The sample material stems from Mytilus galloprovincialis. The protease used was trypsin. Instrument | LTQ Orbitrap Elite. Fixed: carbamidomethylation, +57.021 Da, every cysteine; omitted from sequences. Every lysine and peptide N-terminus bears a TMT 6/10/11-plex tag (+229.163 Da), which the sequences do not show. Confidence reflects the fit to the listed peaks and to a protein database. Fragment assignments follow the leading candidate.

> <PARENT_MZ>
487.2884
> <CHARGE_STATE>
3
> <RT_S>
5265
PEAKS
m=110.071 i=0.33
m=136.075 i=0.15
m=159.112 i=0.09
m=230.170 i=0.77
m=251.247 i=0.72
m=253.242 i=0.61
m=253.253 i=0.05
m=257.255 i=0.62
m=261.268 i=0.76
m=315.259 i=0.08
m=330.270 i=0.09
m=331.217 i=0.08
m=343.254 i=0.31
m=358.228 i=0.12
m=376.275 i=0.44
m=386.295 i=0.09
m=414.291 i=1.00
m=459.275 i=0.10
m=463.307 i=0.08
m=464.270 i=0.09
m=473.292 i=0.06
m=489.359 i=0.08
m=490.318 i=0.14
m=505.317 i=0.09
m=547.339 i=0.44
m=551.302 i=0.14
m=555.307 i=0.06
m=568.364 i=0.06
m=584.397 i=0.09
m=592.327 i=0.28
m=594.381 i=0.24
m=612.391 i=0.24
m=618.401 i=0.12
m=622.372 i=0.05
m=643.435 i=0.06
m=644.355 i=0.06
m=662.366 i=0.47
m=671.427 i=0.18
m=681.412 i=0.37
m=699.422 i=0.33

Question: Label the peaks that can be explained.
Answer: 376.275 [y1 +K], 490.318 [y2 +N], 547.339 [y3 +G], 662.366 [y4 +D], 343.254 [b1 +L], 414.291 [b2 +A], 612.391 [b4 +PT], 699.422 [b5 +S], 473.292 [y2-NH3], 644.355 [y4-H2O], 594.381 [b4-H2O], 681.412 [b5-H2O], 315.259 [a1], 386.295 [a2], 584.397 [a4], 671.427 [a5], 230.170 [intact tag]

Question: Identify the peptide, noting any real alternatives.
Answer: LAPTSVDGNK
Est. probability: 99%